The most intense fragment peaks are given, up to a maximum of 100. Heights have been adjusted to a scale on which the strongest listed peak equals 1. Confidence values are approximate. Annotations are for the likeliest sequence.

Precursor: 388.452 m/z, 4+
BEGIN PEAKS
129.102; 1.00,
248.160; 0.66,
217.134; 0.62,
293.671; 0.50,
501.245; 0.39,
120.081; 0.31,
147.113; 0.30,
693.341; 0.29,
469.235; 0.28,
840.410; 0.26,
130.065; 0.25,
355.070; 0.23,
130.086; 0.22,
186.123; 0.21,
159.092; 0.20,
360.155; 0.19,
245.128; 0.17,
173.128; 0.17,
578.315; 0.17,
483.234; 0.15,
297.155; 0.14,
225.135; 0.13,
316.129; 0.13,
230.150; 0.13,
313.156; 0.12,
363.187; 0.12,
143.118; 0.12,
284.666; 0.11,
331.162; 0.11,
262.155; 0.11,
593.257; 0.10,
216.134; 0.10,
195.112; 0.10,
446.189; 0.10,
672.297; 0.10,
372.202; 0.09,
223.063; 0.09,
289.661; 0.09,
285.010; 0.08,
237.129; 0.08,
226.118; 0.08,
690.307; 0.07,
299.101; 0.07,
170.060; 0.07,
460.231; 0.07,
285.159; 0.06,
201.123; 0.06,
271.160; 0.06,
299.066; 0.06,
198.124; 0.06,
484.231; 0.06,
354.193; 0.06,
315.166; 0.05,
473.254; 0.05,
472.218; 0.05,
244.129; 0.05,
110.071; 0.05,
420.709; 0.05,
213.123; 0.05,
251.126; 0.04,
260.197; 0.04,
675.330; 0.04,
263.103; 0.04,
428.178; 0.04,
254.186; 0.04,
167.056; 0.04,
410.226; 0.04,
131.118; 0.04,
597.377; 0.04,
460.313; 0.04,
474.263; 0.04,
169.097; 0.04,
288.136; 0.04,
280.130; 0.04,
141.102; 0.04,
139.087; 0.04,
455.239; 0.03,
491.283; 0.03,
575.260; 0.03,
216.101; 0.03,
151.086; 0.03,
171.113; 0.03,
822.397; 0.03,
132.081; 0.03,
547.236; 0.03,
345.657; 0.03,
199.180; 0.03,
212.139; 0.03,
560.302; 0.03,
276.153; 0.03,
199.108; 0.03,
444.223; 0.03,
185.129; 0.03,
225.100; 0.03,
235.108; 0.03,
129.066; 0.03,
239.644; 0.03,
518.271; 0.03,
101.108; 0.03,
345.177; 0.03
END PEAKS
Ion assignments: 147.113 y1, 248.160 y2, 363.187 y3, 491.283 y4, 578.315 y5, 289.661 y5++, 693.341 y6, 840.410 y7, 420.709 y7++, 469.235 y8++, 313.156 y8+++, 186.123 b2, 372.202 b3, 501.245 b4, 251.126 b4++, 129.102 y1-H2O, 130.086 y1-NH3, 230.150 y2-H2O, 345.177 y3-H2O, 560.302 y5-H2O, 675.330 y6-H2O, 822.397 y7-H2O, 460.231 y8-H2O++, 169.097 b2-NH3, 354.193 b3-H2O, 483.234 b4-H2O, 473.254 a4, 331.162 int DSK, 360.155 int PFD, 444.223 int KWE, 446.189 int DSKD, 690.307 int PFDSKD, 101.108 imm K, 120.081 imm F, 159.092 imm W
Proposed sequence: GKWEIPFDSKDTK
Reliability: 99%
Modified residues: none; Monoisotopic mass: 1549.7777 Da; Share of listed intensity explained: 53%; Backbone bonds with an ion: 11 of 12; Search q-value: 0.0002; Protein match: Thyroxine-binding globulin (LOC106580072, A0A1S3NL72); Protein positions: 235-247; Observed mass: 1549.779 Da; Residues the ladder does not order: G1-K2

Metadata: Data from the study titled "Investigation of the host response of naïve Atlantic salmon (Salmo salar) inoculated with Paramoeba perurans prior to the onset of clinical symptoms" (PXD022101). Sample organism: Salmo salar. Sample details: material: blood serum. Proteins were cut into peptides with trypsin. Acquired on Q Exactive with HCD.